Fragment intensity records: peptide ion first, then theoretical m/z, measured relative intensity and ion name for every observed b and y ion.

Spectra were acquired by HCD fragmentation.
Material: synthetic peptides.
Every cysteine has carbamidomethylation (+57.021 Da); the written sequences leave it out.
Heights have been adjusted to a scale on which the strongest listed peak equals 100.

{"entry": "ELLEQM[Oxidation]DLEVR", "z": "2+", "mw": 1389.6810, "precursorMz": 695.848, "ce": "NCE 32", "peak_list": [[175.119, 26, "y1"], [243.134, 100, "b2"], [274.187, 42, "y2"], [356.218, 10, "b3"], [389.692, 3, "y6++"], [403.230, 34, "y3"], [453.721, 9, "y7++"], [485.261, 3, "b4"], [516.314, 30, "y4"], [518.242, 3, "y8++"], [574.784, 8, "y9++"], [613.319, 3, "b5"], [631.341, 38, "y5"], [760.355, 1, "b6"], [778.376, 33, "y6"], [875.382, 1, "b7"], [906.435, 39, "y7"], [1035.478, 39, "y8"], [1148.562, 17, "y9"]]}

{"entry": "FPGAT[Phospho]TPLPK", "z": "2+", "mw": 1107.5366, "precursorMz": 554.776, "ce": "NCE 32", "peak_list": [[147.113, 7, "y1"], [244.166, 59, "y2"], [245.128, 11, "b2"], [302.150, 4, "b3"], [357.250, 2, "y3"], [373.187, 3, "b4"], [454.302, 13, "y4"], [481.241, 100, "y9++"], [555.350, 12, "y5"], [655.249, 3, "b6"], [807.401, 1, "y7"], [864.423, 16, "y8"], [865.386, 12, "b8"], [961.475, 7, "y9"]]}

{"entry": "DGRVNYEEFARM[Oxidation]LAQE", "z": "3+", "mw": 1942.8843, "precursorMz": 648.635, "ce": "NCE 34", "peak_list": [[148.060, 96, "y1"], [271.638, 2, "b5++"], [276.119, 27, "y2"], [329.157, 7, "b3"], [347.156, 5, "y3"], [353.169, 10, "b6++"], [417.691, 15, "b7++"], [428.225, 4, "b4"], [482.212, 10, "b8++"], [542.268, 25, "b5"], [555.746, 3, "b9++"], [669.315, 23, "b11++"], [705.331, 28, "b6"], [742.833, 53, "b12++"], [763.377, 8, "y6"], [799.375, 60, "b13++"], [834.374, 24, "b7"], [834.894, 100, "b14++"], [898.923, 33, "b15++"], [963.417, 21, "b8"], [981.482, 3, "y8"], [1110.525, 4, "y9"]]}

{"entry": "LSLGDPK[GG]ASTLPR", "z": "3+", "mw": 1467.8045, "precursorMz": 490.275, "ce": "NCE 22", "peak_list": [[201.123, 31, "b2"], [272.172, 10, "y2"], [287.171, 2, "y5++"], [371.229, 1, "b4"], [385.256, 7, "y3"], [413.227, 5, "b7++"], [443.759, 2, "y7++"], [448.745, 3, "b8++"], [492.285, 100, "y8++"], [549.799, 9, "y9++"], [573.336, 23, "y5"], [578.309, 32, "y10++"], [634.852, 71, "y11++"], [644.373, 21, "y6"], [678.367, 49, "y12++"], [825.446, 1, "b7"], [896.484, 1, "b8"], [983.563, 2, "y8"]]}

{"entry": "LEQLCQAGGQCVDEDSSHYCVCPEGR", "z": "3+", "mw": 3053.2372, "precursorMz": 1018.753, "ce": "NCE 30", "peak_list": [[175.119, 3, "y1"], [232.140, 15, "y2"], [243.134, 19, "b2"], [371.193, 71, "b3"], [458.236, 32, "y4"], [484.277, 17, "b4"], [589.247, 5, "y9++"], [618.266, 34, "y5"], [632.763, 1, "y10++"], [644.307, 10, "b5"], [676.280, 8, "y11++"], [717.335, 9, "y6"], [733.793, 5, "y12++"], [772.366, 7, "b6"], [798.314, 13, "y13++"], [843.403, 12, "b7"], [855.828, 17, "y14++"], [877.365, 24, "y7"], [900.424, 2, "b8"], [905.362, 7, "y15++"], [985.377, 26, "y16++"], [1040.429, 25, "y8"], [1049.407, 7, "y17++"], [1077.917, 27, "y18++"], [1085.504, 1, "b10"], [1106.428, 100, "y19++"], [1141.947, 67, "y20++"], [1177.488, 10, "y9"], [1205.976, 24, "y21++"], [1264.520, 6, "y10"], [1285.991, 53, "y22++"], [1342.533, 18, "y23++"], [1351.552, 11, "y11"], [1406.562, 4, "y24++"], [1466.579, 4, "y12"], [1595.621, 5, "y13"], [1710.648, 5, "y14"], [1809.717, 2, "y15"], [1969.747, 1, "y16"]]}